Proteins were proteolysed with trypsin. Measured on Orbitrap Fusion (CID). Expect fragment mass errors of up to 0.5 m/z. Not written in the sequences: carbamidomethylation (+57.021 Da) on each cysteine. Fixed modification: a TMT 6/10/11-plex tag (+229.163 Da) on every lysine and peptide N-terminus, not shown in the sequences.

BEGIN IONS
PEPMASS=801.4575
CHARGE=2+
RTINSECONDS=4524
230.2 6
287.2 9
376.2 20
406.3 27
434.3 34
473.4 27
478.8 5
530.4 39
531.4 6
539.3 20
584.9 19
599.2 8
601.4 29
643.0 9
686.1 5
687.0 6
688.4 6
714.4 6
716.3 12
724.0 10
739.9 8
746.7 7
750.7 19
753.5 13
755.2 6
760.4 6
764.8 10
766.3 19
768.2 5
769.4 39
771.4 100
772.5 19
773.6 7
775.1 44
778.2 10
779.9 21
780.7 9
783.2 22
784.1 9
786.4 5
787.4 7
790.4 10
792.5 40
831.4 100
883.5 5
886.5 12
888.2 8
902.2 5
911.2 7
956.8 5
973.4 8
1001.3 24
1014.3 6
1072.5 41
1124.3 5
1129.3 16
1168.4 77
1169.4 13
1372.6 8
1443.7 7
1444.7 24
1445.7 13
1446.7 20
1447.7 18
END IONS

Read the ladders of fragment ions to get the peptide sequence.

Neutral mass 1600.900 Da (precursor m/z 801.4575, 2+).

y series (read from the C-terminus; start 19.018, water plus a proton):
y1 376.2: +357.2 = K(+229.16)
y2 473.4: +97.2 = P
y3 530.4: +57.0 = G
y4 601.4: +71.0 = A
y5 714.4: +113.0 = L/I
y6 771.4: +57.0 = G
y7 886.5: +115.1 = D
y? 1168.4: +281.9 = a stretch of undetermined residues
Mass difference, last y ion to MH+: 433.5 = possibly F + G, or G + M(+15.99), after taking off the terminal +229.16 (order not shown)

The b series is read from the N-terminus and starts from a proton (1.007):
b1 287.2: +286.2 = G with the terminal +229.16
b2 434.3: +147.1 = F
b? 716.3: +282.0 = a stretch of undetermined residues
b? 831.4: +115.1 = D
b? 888.2: +56.8 = G
b? 1001.3: +113.1 = L/I
b? 1072.5: +71.2 = A
Difference between MH+ less water and the last b ion: 511.4 = a stretch of undetermined residues

Result: GF[282.0 Da]DGLAGPK, incomplete where a mass is shown. Any L could be I.

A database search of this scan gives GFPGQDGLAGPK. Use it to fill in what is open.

The gap of 282.0 is PGQ, calculated 282.133.
Whole peptide: calculated 1600.898 Da, measured 1600.900.

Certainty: confident
Peak assignments: 287.2 = b1; 376.2 = y1; 406.3 = a2; 434.3 = b2; 473.4 = y2; 530.4 = y3; 584.9 = y10(2+); 601.4 = y4; 688.4 = a5; 714.4 = y5; 716.3 = b5; 771.4 = y6; 772.5 = y6 iso1; 792.5 = precursor-H2O(2+); 831.4 = b6; 886.5 = y7; 888.2 = b7; 1001.3 = b8; 1072.5 = b9; 1168.4 = y10; 1169.4 = y10 iso1